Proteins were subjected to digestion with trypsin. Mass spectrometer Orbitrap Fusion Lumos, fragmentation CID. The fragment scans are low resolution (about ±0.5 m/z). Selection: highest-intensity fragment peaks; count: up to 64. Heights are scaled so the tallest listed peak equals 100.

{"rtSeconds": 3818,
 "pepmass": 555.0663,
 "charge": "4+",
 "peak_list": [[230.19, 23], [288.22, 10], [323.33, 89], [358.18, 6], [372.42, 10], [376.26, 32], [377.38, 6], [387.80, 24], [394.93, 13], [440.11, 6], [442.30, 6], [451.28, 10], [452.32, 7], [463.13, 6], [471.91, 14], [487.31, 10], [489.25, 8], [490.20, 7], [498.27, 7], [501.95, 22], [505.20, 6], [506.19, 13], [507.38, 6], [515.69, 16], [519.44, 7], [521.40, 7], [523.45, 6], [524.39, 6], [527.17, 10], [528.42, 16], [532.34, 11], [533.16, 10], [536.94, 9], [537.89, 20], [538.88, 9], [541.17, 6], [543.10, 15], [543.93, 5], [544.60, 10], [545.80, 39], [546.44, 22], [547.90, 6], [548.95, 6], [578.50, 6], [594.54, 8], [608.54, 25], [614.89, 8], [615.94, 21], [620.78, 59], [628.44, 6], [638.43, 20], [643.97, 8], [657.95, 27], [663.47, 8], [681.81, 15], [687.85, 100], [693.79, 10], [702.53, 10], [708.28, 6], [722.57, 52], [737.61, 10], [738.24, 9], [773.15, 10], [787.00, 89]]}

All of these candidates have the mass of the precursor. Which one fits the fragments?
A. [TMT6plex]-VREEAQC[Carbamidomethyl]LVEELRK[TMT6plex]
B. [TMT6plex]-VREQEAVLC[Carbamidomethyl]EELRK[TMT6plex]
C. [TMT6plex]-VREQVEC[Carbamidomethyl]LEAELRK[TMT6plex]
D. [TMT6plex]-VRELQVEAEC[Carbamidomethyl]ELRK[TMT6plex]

Selected: A, [TMT6plex]-VREEAQC[Carbamidomethyl]LVEELRK[TMT6plex]. Matched b and y ions: 17 for A, 14 for B, 11 for C and 9 for D.

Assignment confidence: almost certain
Ion assignments: 376.26: y(1), 532.34: y(2), 323.33: y(3)^2, 387.80: y(4)^2, 501.95: y(6)^2, 638.43: y(8)^2, 702.53: y(9)^2, 738.24: y(10)^2, 372.42: b(4)^2, 471.91: b(6)^2, 608.54: b(8)^2, 657.95: b(9)^2, 722.57: b(10)^2, 787.00: b(11)^2, 628.44: y(3)-17, 377.38: y(1) M+1